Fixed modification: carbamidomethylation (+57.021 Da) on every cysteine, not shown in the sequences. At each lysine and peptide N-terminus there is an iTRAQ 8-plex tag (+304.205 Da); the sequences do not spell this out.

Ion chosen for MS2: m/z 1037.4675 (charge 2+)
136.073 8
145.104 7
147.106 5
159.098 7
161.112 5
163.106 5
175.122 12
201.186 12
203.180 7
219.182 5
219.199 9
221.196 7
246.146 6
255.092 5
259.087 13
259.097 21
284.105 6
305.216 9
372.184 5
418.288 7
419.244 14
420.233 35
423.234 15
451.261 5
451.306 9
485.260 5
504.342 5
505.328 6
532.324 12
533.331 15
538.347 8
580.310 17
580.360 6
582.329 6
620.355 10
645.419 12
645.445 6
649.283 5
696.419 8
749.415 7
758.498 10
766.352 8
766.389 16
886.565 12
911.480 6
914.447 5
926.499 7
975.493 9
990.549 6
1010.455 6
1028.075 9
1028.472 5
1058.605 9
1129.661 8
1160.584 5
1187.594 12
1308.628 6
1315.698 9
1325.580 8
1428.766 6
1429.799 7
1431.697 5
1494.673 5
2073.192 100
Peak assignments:
ion	m/z
y1+ +R	175.122
y3+ +YI	451.261
y4+ +E	580.310
y6+ +AD	766.389
y8+ +ED	1010.455
y10+ +WE	1325.580
b1+ +D	420.233
b2+ +I	533.331
b3+ +S	620.355
b4+ +E	749.415
b8+	1308.628
b10+ +AD	1494.673
a2+	505.328
p-H2O++	1028.472
immonium Y	136.073
tag ion	305.216
Top candidate: DISEWEEDADEYIR
Estimated probability: 99%
PTMs: only the fixed ones
Elemental formula: C83[13C]7H132N21[15N]O34
Matched intensity: 26%
Bonds covered: 9 of 13
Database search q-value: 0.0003
Order taken from the database: W5-E6, E7-D8, A9-D10, Y12-I13

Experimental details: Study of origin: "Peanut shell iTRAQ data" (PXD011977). The specimen is from Arachis hypogaea. Sample details: run type: fraction series; material: shell; extract: high-pH reversed-phase peptide fraction; itraq channels: mixed treatment conditions. The proteins had been digested by trypsin. Mass spectrometer used: TripleTOF 5600.